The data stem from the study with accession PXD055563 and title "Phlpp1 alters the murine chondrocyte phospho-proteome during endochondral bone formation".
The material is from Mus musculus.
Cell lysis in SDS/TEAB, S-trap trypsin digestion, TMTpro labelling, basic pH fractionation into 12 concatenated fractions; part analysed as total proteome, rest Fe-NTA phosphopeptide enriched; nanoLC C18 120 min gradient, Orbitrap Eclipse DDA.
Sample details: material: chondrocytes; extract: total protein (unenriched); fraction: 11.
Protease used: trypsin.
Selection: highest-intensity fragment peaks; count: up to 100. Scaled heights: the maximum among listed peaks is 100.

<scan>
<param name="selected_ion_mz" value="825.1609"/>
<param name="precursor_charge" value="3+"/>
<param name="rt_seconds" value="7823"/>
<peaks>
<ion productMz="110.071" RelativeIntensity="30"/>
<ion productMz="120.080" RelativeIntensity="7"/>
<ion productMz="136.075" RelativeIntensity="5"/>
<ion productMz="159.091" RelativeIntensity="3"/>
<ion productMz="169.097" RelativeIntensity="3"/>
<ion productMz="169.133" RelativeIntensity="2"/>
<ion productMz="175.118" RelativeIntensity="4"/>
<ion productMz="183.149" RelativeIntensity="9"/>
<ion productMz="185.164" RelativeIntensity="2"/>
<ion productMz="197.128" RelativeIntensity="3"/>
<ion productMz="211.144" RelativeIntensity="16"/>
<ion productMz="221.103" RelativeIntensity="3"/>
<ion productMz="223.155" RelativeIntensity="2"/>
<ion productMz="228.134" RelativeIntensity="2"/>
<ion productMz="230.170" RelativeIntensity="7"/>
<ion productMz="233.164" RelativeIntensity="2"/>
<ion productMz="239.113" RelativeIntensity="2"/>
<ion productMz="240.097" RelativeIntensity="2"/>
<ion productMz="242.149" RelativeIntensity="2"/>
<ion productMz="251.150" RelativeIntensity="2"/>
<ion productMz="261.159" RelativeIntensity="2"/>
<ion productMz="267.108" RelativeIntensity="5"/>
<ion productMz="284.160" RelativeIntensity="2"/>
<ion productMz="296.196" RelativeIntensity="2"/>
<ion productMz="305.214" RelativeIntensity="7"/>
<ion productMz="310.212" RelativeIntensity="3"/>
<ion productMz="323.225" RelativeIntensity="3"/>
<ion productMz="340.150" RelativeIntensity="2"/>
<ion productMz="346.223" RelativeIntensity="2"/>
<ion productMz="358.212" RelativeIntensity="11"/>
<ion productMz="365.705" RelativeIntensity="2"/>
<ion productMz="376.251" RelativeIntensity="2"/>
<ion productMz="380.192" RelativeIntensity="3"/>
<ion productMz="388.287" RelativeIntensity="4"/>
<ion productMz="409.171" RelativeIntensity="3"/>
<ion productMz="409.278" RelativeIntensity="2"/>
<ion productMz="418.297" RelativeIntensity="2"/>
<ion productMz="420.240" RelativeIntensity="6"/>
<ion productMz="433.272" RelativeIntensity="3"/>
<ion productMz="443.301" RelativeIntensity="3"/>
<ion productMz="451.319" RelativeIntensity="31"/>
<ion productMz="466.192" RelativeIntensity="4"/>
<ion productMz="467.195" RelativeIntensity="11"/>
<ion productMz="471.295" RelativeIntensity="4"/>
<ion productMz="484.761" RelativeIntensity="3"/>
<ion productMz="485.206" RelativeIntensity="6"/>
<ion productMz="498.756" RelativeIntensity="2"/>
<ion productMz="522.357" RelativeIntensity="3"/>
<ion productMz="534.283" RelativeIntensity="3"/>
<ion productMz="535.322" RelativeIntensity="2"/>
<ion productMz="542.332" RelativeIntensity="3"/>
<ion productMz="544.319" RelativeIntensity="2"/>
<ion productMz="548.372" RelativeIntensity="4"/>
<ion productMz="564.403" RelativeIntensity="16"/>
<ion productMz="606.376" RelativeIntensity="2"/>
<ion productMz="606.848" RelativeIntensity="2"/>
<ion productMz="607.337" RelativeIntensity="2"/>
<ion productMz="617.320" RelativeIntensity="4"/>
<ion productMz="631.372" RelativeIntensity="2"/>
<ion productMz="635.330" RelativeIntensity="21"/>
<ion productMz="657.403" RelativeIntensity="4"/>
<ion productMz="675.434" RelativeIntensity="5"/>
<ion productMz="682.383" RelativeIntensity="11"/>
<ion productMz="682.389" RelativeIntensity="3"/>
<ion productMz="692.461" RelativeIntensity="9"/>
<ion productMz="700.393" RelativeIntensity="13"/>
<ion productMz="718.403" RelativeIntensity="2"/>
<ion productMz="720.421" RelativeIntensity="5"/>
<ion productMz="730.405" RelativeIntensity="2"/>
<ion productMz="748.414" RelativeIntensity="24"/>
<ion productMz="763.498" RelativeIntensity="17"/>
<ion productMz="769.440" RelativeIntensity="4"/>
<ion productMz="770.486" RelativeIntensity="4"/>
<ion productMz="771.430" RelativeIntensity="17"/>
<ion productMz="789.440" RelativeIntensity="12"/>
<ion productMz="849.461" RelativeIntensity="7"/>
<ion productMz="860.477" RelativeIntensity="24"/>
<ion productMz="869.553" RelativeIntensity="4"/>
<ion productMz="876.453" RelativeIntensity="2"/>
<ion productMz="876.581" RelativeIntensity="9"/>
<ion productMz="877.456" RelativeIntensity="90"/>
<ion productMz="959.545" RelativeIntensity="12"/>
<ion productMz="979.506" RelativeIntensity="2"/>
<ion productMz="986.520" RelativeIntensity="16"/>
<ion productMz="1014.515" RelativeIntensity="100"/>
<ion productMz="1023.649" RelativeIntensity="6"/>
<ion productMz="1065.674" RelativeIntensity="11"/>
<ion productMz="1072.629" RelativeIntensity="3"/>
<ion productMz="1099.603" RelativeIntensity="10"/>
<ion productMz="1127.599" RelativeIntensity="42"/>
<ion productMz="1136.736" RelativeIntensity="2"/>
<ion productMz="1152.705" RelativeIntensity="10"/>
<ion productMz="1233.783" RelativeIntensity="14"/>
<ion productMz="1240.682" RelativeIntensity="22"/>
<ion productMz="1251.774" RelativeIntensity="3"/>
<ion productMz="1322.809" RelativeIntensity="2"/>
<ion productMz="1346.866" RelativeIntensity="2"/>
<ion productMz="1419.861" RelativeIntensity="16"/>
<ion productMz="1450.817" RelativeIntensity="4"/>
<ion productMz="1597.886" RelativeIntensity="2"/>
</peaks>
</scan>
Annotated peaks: y1 at 451.319, y2 at 564.403, y3 at 692.461, y4 at 763.498, y5 at 876.581, y6 at 1023.649, y7 at 1136.736, y8 at 1233.783, y9 at 1346.866, b1 at 420.240, b2 at 534.283, b3 at 635.330, b4 at 748.414, b5 at 877.456, b6 at 1014.515, b7 at 1127.599, b8 at 1240.682, b10 at 1450.817, b11 at 1597.886, y3-NH3 at 675.434, b3-H2O at 617.320, b4-H2O at 730.405, b6-H2O++ at 498.756, a3 at 607.337, a4 at 720.421, a5 at 849.461, a6 at 986.520, a7 at 1099.603, internal-LP-CO at 183.149, internal-LP at 211.144, internal-HL-CO at 223.155, internal-LF-CO at 233.164, internal-EH-CO at 239.113, internal-QL at 242.149, internal-HL at 251.150, internal-LF at 261.159, internal-EH at 267.108, internal-PLF at 358.212, internal-IEH at 380.192, internal-LPLF at 471.295, internal-PLFLA at 542.332, H immonium at 110.071, F immonium at 120.080, cleaved tag at 305.214
First choice: [TMTpro]-DNTIEHLLPLFLAQLK[TMTpro]
Assignment confidence: 99%
Other possibilities: none close
Modified residues: a TMTpro tag on the N-terminus and a TMTpro tag on K16; Matched intensity: 68%; Bonds covered: 15 of 15; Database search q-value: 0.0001; Taxon: Mus musculus; Observed mass: 2472.461 Da; Stretches of unproven order: none